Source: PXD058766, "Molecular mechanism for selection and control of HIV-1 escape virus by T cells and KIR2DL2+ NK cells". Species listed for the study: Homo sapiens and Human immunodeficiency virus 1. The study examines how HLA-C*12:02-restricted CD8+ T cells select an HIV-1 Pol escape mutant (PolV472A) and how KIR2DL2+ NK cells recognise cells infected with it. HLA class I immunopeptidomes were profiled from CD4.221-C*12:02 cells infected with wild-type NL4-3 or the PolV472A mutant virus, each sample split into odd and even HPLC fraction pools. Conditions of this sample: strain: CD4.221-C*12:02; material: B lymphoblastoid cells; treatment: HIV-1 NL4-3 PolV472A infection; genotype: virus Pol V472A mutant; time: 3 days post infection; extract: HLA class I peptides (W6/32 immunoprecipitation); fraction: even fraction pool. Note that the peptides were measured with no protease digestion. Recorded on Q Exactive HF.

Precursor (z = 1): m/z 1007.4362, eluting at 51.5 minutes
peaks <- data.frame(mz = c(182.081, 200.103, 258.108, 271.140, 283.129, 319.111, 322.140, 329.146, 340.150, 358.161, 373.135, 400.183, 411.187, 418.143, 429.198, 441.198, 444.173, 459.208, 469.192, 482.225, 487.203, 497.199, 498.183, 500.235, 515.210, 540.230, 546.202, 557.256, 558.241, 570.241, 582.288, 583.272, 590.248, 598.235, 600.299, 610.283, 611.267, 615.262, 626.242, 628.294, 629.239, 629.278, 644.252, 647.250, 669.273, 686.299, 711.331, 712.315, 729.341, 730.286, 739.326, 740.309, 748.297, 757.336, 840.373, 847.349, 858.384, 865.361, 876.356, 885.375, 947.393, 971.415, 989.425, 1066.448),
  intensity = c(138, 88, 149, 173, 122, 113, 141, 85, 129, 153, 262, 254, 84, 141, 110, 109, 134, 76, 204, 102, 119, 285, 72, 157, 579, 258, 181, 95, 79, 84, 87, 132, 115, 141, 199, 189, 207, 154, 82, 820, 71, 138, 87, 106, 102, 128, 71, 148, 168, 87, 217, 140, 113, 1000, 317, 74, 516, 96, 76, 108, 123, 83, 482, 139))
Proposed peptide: AAQEDLETM
ID confidence: high
Mods: none
Formula: C40H66N10O18S
Precursor mass error: +1.2 ppm
Explained intensity: 62%
Protein: eIF5-mimic protein 2 (BZW1, Q7L1Q6)
Protein positions: 99-107
Taxon: Homo sapiens
Assignments:
865.361	y7
271.140	b3
400.183	b4
515.210	b5
628.294	b6
757.336	b7
858.384	b8
590.248	y5-H2O
847.349	y7-H2O
497.199	b5-H2O
498.183	b5-NH3
610.283	b6-H2O
611.267	b6-NH3
739.326	b7-H2O
740.309	b7-NH3
840.373	b8-H2O
600.299	a6
729.341	a7
989.425	precursor-H2O
200.103	int. AQ
258.108	int. QE
329.146	int. AQE
340.150	int. EDL-H2O
358.161	int. EDL
373.135	int. QED
444.173	int. AQED
459.208	int. DLET
487.203	int. EDLE